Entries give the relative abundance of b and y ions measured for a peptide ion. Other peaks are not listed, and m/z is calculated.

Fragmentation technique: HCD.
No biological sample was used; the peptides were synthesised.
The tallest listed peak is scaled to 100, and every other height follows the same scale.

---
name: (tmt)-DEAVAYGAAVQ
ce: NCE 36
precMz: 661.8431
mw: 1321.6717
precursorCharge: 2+
MZ: [147.076, 246.145, 345.197, 474.240, 545.277, 644.345, 715.382, 878.446, 935.467, 1006.504, 1077.541, 1176.610]
ab: [58, 23, 5, 10, 26, 56, 100, 17, 41, 31, 21, 2]
assignment: ["y(1)", "y(2)", "b(1)", "b(2)", "b(3)", "b(4)", "b(5)", "b(6)", "b(7)", "b(8)", "b(9)", "b(10)"]

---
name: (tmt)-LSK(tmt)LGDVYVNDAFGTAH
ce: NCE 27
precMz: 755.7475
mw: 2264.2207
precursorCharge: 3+
MZ: [156.077, 227.114, 328.162, 343.254, 385.183, 450.818, 532.251, 536.842, 586.376, 603.289, 667.908, 717.442, 718.315, 774.464, 831.977, 867.496, 941.030, 961.994, 969.540, 1020.064, 1055.583, 1193.559]
ab: [100, 14, 3, 3, 9, 3, 5, 33, 12, 6, 16, 17, 2, 5, 35, 47, 12, 4, 9, 10, 30, 3]
assignment: ["y(1)", "y(2)", "y(3)", "b(1)", "y(4)", "b(4)²⁺", "y(5)", "b(6)²⁺", "b(7)²⁺", "y(6)", "b(8)²⁺", "b(9)²⁺", "y(7)", "b(10)²⁺", "b(11)²⁺", "b(12)²⁺", "b(13)²⁺", "y(16)²⁺", "b(14)²⁺", "b(15)²⁺", "b(16)²⁺", "y(11)"]

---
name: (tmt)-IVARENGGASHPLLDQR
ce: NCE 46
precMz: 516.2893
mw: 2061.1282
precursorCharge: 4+
MZ: [175.119, 303.178, 335.234, 343.254, 399.755, 418.204, 442.323, 456.777, 485.288, 513.360, 513.798, 531.289, 549.317, 592.833, 644.373, 661.362, 741.425, 1026.589, 1184.658]
ab: [18, 100, 3, 13, 1, 5, 10, 2, 4, 8, 11, 21, 12, 18, 21, 3, 16, 2, 3]
assignment: ["y(1)", "y(2)", "b(4)²⁺", "b(1)", "b(5)²⁺", "y(3)", "b(2)", "b(6)²⁺", "b(7)²⁺", "b(3)", "b(8)²⁺", "y(4)", "b(9)²⁺", "b(10)²⁺", "y(5)", "b(11)²⁺", "y(6)", "b(8)", "b(10)"]

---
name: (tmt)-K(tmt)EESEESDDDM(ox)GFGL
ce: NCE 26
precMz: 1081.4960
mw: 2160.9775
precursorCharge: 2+
MZ: [336.192, 540.249, 587.428, 639.335, 655.276, 696.848, 716.471, 754.362, 770.303, 811.875, 845.513, 885.393, 913.904, 972.362, 987.438, 1015.949, 1061.588, 1190.630, 1277.662, 1317.479, 1392.689, 1507.716, 1622.743]
ab: [3, 10, 2, 3, 5, 35, 3, 52, 3, 96, 9, 45, 65, 4, 100, 56, 7, 11, 5, 3, 7, 9, 7]
assignment: ["y(3)", "y(5)", "b(1)", "b(7)²⁺", "y(6)", "b(8)²⁺", "b(2)", "b(9)²⁺", "y(7)", "b(10)²⁺", "b(3)", "b(11)²⁺", "b(12)²⁺", "y(9)", "b(13)²⁺", "b(14)²⁺", "b(5)", "b(6)", "b(7)", "y(12)", "b(8)", "b(9)", "b(10)"]

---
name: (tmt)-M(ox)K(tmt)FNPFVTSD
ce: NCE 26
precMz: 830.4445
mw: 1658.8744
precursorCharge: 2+
MZ: [221.077, 322.124, 377.206, 421.193, 546.817, 620.352, 665.314, 669.886, 720.410, 763.926, 779.357, 881.532, 995.575, 1239.696, 1283.683, 1338.764]
ab: [2, 3, 2, 1, 2, 40, 10, 100, 54, 21, 1, 2, 14, 4, 2, 5]
assignment: ["y(2)", "y(3)", "b(1)", "y(4)", "b(5)²⁺", "b(6)²⁺", "y(6)", "b(7)²⁺", "b(8)²⁺", "b(9)²⁺", "y(7)", "b(3)", "b(4)", "b(6)", "y(9)", "b(7)"]

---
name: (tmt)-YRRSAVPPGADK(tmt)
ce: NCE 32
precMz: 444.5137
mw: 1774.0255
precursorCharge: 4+
MZ: [246.155, 321.529, 353.880, 358.711, 376.276, 386.231, 405.238, 407.237, 428.917, 432.256, 467.260, 481.790, 491.303, 530.317, 562.340, 607.354, 619.361, 642.872, 716.414]
ab: [6, 11, 100, 4, 60, 12, 48, 8, 12, 9, 22, 23, 60, 5, 19, 68, 43, 6, 16]
assignment: ["y(2)²⁺", "b(6)³⁺", "b(7)³⁺", "y(5)²⁺", "y(1)", "b(8)³⁺", "b(9)³⁺", "y(6)²⁺", "b(10)³⁺", "b(5)²⁺", "b(11)³⁺", "b(6)²⁺", "y(2)", "b(7)²⁺", "y(3)", "b(9)²⁺", "y(4)", "b(10)²⁺", "y(5)"]

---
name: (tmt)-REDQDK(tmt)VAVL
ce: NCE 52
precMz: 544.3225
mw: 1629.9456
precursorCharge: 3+
MZ: [132.102, 193.639, 231.170, 258.161, 315.674, 379.703, 386.271, 437.217, 515.314, 615.846, 630.341, 758.399, 873.426]
ab: [7, 16, 19, 10, 100, 8, 11, 83, 5, 4, 25, 3, 25]
assignment: ["y(1)", "b(1)²⁺", "y(2)", "b(2)²⁺", "b(3)²⁺", "b(4)²⁺", "b(1)", "b(5)²⁺", "b(2)", "b(6)²⁺", "b(3)", "b(4)", "b(5)"]

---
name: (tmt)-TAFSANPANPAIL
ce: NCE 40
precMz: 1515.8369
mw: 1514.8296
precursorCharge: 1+
MZ: [245.186, 331.218, 402.255, 413.276, 549.323, 636.355, 707.393, 821.435, 918.488, 989.525, 1103.568]
ab: [4, 65, 89, 3, 82, 100, 44, 74, 8, 4, 2]
assignment: ["y(2)", "b(1)", "b(2)", "y(4)", "b(3)", "b(4)", "b(5)", "b(6)", "b(7)", "b(8)", "b(9)"]